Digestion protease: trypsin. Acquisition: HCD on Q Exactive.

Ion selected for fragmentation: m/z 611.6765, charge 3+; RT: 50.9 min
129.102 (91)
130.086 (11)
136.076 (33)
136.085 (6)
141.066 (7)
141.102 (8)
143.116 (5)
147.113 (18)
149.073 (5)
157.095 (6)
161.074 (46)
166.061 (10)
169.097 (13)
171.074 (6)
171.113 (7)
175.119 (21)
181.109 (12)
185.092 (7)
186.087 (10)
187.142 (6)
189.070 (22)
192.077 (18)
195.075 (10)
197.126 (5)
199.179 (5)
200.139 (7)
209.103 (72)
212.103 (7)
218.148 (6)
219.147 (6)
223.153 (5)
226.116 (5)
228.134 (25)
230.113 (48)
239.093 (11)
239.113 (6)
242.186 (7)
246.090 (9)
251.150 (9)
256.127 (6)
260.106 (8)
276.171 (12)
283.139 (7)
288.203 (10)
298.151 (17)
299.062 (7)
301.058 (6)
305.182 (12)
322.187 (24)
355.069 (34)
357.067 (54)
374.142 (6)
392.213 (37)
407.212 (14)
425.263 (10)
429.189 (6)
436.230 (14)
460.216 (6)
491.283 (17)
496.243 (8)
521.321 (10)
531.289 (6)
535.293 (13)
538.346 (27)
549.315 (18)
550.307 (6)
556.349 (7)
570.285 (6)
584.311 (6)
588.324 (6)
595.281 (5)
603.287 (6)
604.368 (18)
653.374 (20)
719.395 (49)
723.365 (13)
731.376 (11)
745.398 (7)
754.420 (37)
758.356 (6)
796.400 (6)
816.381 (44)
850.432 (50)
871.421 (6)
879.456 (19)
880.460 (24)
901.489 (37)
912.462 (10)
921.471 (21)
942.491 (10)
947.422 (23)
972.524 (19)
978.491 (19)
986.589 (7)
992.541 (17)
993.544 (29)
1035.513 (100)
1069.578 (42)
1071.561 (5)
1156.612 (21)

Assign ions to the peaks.
175.119 is y1, 288.203 is y2, 425.263 is y3, 538.346 is y4, 653.374 is y5, 754.420 is y6, 901.489 is y7, 972.524 is y8, 1069.578 is y9, 535.293 is y9^2, 1156.612 is y10, 209.103 is b2, 322.187 is b3, 436.230 is b4, 549.315 is b5, 521.321 is y4-NH3, 181.109 is a2, 256.127 is SPA internal

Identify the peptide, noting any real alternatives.
1. AHLNIKSPAFTDLHLR (prob. 99%)
Likely co-fragmented peptide: GMGGAMDLVSSAK, charge 2, m/z 612.29; its peaks: 147.113 is y1, 189.070 is b2, 246.090 is b3, 305.182 is y3, 392.213 is y4, 491.283 is y5, 604.368 is y6, 719.395 is y7, 850.432 is y8, 921.471 is y9, 978.491 is y10, 1035.513 is y11